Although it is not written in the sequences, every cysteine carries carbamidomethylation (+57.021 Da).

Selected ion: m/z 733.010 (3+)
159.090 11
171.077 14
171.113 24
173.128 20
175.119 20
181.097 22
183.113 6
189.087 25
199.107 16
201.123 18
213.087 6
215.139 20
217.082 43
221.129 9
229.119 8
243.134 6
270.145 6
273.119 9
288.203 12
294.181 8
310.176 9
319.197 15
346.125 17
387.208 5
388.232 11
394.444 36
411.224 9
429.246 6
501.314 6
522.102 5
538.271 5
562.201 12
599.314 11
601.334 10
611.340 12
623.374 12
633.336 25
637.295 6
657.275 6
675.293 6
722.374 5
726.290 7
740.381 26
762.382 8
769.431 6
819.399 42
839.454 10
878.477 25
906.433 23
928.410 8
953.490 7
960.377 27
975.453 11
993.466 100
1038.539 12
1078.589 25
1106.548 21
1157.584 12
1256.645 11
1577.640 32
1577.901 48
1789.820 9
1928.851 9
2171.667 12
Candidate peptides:
1) SEETDLSSELLSSGEWQTAK	high, 99%
Modifications: none | Formula: C92H145N23O39 | Matched intensity: 43% | Backbone bonds with an ion: 10 of 19 | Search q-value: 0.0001 | Measured neutral mass: 2196.008 Da | Order taken from the database: S1-E2, T4-D5, L6-L10, W16-Q17, T18-K20
Fragment annotation: 159.090 -> imm W; 189.087 -> a2; 201.123 -> y2-NH3; 215.139 -> internal EL-CO; 217.082 -> b2; 229.119 -> internal DL; 243.134 -> internal EL; 319.197 -> y3; 346.125 -> b3; 429.246 -> y4-H2O; 562.201 -> b5; 633.336 -> y5; 657.275 -> b6-H2O; 762.382 -> y6; 819.399 -> y7; 906.433 -> y8; 960.377 -> b9-H2O; 975.453 -> y9-H2O; 993.466 -> y9; 1106.548 -> y10
Another precursor seems to contribute: LGSSVSTIPTVGFNVETVTYK, charge 3, m/z 733.73; its peaks: 171.113 -> b2; 310.176 -> y2; 411.224 -> y3; 611.340 -> y5; 740.381 -> y6; 839.454 -> y7; 953.490 -> y8; 1157.584 -> y10

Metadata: The biological source of the sample is Schistosoma mansoni. Recorded for this sample: material: esophageal fragment; time: adult, 45 days after mouse infection. Proteolytic enzyme: trypsin.